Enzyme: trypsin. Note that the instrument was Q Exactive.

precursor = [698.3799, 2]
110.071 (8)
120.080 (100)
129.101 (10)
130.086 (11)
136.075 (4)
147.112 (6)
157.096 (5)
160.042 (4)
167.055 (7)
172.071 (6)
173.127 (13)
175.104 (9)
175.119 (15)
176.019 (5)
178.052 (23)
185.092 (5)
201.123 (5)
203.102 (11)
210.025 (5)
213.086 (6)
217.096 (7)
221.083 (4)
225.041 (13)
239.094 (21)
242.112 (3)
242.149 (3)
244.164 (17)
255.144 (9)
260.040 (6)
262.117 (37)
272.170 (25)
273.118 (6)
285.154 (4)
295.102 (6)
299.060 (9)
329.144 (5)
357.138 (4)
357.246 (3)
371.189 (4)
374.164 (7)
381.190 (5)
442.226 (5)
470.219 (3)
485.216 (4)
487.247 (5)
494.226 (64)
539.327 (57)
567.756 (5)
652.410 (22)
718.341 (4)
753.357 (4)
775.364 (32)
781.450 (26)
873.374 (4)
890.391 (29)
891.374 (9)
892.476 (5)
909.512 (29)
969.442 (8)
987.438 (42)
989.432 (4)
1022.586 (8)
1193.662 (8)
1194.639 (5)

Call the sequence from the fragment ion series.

Precursor: m/z 698.3799; charge: 2+; neutral mass: 1394.745 Da.

For the y series, read from the C-terminus and start from water plus a proton (19.018):
y1 175.119: +156.101 = R
y2 272.170: +97.051 = P
y? 539.327: +267.157 = a stretch of undetermined residues
y? 652.410: +113.083 = L/I
y? 781.450: +129.040 = E
y? 909.512: +128.062 = Q
y? 1022.586: +113.074 = L/I
y? 1193.662: +171.076 = a gap that fits G + N (order open)
From the end of the y ladder to the whole peptide (MH+): 202.09 = a gap that fits A + M, or T + T (order open)

Reading from the N-terminal end, the b series starts at a proton (1.007):
b2 203.102: +202.095 = a gap that fits A + M, or T + T (order open)
b4 374.164: +171.062 = a gap that fits G + N (order open)
b5 487.247: +113.083 = L/I

Result: [202.095 Da][171.062 Da]LQEL[267.157 Da]PR, incomplete where a mass is shown. Read L as L or I.

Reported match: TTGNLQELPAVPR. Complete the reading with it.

TT accounts for the 202.095 gap (calc. 202.095).
GN accounts for the 171.062 gap (calc. 171.064).
PAV accounts for the 267.157 gap (calc. 267.158).
The whole peptide comes to 1394.752 Da, against 1394.745 measured.

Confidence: secure
Fragment annotation:
175.119	y1
272.170	y2
539.327	y5
652.410	y6
781.450	y7
909.512	y8
1022.586	y9
1193.662	y11
203.102	b2
374.164	b4
487.247	b5
255.144	y2-NH3
892.476	y8-NH3
185.092	b2-H2O
242.112	b3-H2O
357.138	b4-NH3
470.219	b5-NH3
175.104	a2
273.118	int. TGN
285.154	int. GNL
371.189	int. LQE